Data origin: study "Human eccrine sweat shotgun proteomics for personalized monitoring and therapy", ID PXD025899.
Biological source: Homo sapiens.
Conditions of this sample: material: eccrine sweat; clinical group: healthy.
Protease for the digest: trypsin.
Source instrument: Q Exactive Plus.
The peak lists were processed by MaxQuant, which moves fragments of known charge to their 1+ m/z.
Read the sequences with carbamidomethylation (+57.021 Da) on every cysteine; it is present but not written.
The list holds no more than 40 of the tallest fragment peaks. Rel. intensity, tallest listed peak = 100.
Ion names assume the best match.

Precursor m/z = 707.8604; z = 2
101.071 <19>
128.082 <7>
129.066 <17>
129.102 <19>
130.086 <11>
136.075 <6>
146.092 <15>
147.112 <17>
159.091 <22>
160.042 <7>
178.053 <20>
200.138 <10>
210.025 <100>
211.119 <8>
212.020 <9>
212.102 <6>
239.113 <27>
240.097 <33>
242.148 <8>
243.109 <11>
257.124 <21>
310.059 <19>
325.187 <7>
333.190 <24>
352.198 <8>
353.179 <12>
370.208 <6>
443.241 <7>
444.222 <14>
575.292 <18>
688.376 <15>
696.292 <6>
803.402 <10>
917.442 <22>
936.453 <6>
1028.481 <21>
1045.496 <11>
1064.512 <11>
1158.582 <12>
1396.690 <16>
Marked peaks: 101.071 is a1 | 129.102 is y1-H2O | 130.086 is y1-NH3 | 147.112 is y1 | 159.091 is W immonium | 239.113 is b2-H2O | 240.097 is b2-NH3 | 242.148 is int(QI) | 243.109 is int(QN) | 257.124 is b2 | 333.190 is y2 | 352.198 is b3-H2O | 353.179 is b3-NH3 | 370.208 is b3 | 443.241 is y3-H2O | 444.222 is y3-NH3 | 575.292 is y4 | 688.376 is y5 | 803.402 is y6 | 917.442 is y7 | 936.453 is b8-H2O | 1028.481 is y8-NH3 | 1045.496 is y8 | 1064.512 is b9-H2O | 1158.582 is y9
Peptide matches:
#1 QQIQNDLNQWK | high, 99%
Chemical formula: C61H95N19O20; Monoisotopic mass: 1413.7001 Da; Precursor mass error: +4.4 ppm; Measured neutral mass: 1413.706 Da; Order taken from the database: N8-Q9